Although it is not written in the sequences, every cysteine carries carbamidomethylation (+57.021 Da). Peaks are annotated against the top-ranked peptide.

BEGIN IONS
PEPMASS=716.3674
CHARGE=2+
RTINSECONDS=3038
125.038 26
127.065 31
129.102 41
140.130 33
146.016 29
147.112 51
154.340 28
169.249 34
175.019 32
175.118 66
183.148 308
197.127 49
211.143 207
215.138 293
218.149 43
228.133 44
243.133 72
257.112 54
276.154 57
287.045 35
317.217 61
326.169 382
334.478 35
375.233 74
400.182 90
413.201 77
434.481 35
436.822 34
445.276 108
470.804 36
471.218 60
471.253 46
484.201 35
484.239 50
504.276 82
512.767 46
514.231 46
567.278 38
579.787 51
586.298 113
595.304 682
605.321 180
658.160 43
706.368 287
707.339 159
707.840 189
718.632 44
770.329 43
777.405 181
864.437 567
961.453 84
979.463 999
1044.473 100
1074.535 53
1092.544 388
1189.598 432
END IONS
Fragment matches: 175.12 y1, 183.15 int LP-28, 211.14 int LP, 215.14 a2, 243.13 b2, 326.17 int PLD, 375.23 y3, 413.20 int PLDS, 484.24 int PLDSA, 504.28 y4, 586.30 y11-18(2+), 595.30 y11(2+), 605.32 y5, 706.37 y6, 777.41 y7, 864.44 y8, 961.45 y9-18, 979.46 y9, 1074.54 y10-18, 1092.54 y10, 1189.60 y11
Top hit: ELPLDSATTESLR
Certainty: almost certain
Formula: C60H102N16O24
Backbone bonds with an ion: 10 of 12
Observed mass: 1430.720 Da

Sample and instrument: Protease used: trypsin. Acquisition details: instrument Orbitrap Fusion Lumos, fragmentation HCD.